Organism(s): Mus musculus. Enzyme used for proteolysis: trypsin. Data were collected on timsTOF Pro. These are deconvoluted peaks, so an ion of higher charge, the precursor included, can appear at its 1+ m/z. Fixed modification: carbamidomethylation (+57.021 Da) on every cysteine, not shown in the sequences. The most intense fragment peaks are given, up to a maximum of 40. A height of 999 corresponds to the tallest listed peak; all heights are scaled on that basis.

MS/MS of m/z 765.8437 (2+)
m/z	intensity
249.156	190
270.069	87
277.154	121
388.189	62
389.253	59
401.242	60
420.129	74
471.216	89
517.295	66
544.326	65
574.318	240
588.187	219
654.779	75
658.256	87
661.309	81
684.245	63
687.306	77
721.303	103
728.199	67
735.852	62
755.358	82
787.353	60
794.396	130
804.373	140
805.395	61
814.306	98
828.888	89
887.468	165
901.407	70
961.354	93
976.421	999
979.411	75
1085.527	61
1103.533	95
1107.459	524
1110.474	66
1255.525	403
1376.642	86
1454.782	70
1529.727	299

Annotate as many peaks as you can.
y4 517.30 | y5 574.32 | y7 804.37 | y9 976.42 | y10 1107.46 | b2 277.15 | b11 1255.53 | a2 249.16

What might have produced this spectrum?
{"LYFMGDDDGQLEK": 0.99}

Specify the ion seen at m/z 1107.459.
The identity of the m/z 1107.459 peak is y10: the last 10 residues (MGDDDGQLEK), charge 1+.

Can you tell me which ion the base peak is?
m/z 976.421 corresponds to y9, i.e. the last 9 residues (GDDDGQLEK), charge 1+.

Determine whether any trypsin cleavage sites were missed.
It has none.